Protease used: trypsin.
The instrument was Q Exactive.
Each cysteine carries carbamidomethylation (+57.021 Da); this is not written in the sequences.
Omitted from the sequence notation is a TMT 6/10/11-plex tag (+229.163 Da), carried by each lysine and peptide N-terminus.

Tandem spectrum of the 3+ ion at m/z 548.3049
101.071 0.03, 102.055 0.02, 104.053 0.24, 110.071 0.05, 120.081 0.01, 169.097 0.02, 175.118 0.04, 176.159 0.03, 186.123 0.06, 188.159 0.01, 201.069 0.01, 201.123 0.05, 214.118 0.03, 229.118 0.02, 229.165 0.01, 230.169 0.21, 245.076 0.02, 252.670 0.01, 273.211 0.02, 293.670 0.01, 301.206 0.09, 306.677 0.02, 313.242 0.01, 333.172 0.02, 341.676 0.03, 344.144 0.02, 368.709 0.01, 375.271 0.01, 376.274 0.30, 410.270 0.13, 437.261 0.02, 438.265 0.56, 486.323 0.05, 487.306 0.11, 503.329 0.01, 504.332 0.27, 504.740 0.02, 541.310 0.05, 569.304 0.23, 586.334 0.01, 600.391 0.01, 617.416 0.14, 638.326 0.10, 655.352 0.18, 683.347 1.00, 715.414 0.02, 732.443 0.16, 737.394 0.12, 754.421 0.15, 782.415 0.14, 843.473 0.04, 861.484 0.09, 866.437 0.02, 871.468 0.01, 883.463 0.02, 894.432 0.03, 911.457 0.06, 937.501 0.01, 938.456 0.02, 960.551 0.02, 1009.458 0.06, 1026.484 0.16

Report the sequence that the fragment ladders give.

Neutral mass 1641.893 Da (precursor m/z 548.3049, 3+).

y ladder (C-terminus first), start = water + proton (19.018):
y1 376.274: +357.256 = K(+229.16)
y2 504.332: +128.058 = Q
y3 617.416: +113.084 = L/I
y4 732.443: +115.027 = D
y5 861.484: +129.041 = E
y6 960.551: +99.067 = V
Subtract the last y ion from the whole peptide (MH+): 682.35 = an unread stretch

b ions in order from the N-terminus, measured from a proton (1.007):
b1 301.206: +300.199 = A with the terminal +229.16
b2 438.265: +137.059 = H
b3 569.304: +131.039 = M
b4 683.347: +114.043 = N
b5 782.415: +99.068 = V
b6 911.457: +129.042 = E
b7 1026.484: +115.027 = D
Spacing between the final b ion and MH+ minus water: 598.41 = an unread stretch

The matched peptide is AHMNVEDLQK, calculated mass 1641.891 Da. Telling L from I takes more than these masses.

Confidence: very strong
Fragment matches:
- b(4), 683.347
- b(2), 438.265
- y(1), 376.274
- y(2), 504.332
- M immonium, 104.053
- b(3), 569.304
- whole tag, 230.169
- a(4), 655.352
- y(4), 732.443
- b(7), 1026.484
- a(5), 754.421
- b(5), 782.415
- y(3), 617.416
- a(2), 410.270
- y(2)-NH3, 487.306
- y(5), 861.484
- b(1), 301.206
- b(6), 911.457
- internal NV-CO, 186.123
- b(7)-NH3, 1009.458
- a(3), 541.310
- internal VE-CO, 201.123
- y(2)-H2O, 486.323
- H immonium, 110.071
- y(5)-H2O, 843.473
- Q immonium, 101.071
- b(6)-NH3, 894.432
- internal NV, 214.118
- internal ED, 245.076
- internal VE, 229.118
- a(1), 273.211
- internal VED, 344.144
- E immonium, 102.055
- b(4)-H2O^2, 333.172
- y(6), 960.551
- b(7)-H2O^2, 504.740
- a(6), 883.463
- y(4)-NH3, 715.414
- y(3)-NH3, 600.391
- y(2)^2, 252.670